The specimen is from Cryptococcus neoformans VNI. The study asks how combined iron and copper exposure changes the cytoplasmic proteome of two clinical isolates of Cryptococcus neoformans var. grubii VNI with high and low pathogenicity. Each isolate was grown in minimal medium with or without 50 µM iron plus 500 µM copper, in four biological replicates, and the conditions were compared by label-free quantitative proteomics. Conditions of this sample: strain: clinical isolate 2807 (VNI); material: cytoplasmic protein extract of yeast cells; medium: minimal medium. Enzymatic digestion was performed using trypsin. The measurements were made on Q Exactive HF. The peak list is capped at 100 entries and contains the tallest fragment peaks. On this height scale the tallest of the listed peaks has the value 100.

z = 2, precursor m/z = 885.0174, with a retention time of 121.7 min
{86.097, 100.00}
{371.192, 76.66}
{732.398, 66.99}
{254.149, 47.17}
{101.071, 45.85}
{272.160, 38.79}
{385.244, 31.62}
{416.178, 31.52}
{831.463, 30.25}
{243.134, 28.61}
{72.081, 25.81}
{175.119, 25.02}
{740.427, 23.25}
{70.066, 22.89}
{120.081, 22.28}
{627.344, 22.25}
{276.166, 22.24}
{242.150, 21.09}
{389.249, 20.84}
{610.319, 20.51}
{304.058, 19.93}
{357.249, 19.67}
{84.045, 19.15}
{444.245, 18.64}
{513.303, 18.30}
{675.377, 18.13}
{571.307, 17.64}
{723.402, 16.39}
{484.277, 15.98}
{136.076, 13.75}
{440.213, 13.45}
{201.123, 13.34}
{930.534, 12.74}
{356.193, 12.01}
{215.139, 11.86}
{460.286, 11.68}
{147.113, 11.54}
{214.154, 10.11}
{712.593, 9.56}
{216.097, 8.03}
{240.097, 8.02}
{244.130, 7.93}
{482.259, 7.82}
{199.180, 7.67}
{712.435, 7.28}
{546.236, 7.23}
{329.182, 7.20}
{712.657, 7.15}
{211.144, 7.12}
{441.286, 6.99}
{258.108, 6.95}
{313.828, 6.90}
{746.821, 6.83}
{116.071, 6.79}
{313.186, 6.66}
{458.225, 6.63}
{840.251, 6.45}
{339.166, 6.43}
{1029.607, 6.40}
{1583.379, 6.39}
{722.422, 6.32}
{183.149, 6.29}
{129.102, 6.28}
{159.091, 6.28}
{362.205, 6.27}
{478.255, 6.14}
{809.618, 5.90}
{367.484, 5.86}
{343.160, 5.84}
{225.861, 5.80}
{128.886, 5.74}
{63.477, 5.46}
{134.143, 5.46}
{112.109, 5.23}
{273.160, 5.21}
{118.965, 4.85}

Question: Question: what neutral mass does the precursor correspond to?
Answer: 1768.020 Da, the result of (m/z minus 1.00728) times 2.

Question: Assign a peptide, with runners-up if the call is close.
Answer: ASLLQNIVVVGNTALTR 99%

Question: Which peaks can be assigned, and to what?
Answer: 175.119 is y1; 276.166 is y2; 389.249 is y3; 460.286 is y4; 675.377 is y6; 732.398 is y7; 831.463 is y8; 930.534 is y9; 1029.607 is y10; 272.160 is b3; 385.244 is b4; 513.303 is b5; 627.344 is b6; 740.427 is b7; 254.149 is b3-H2O; 610.319 is b6-NH3; 722.422 is b7-H2O; 723.402 is b7-NH3; 357.249 is a4; 712.435 is a7; 201.123 is SL internal; 214.154 is LQ-CO internal; 215.139 is LT internal; 216.097 is NT internal; 242.150 is LQ internal; 356.193 is LQN internal; 72.081 is immonium V; 84.045 is immonium Q-NH3; 86.097 is immonium L/I; 101.071 is immonium Q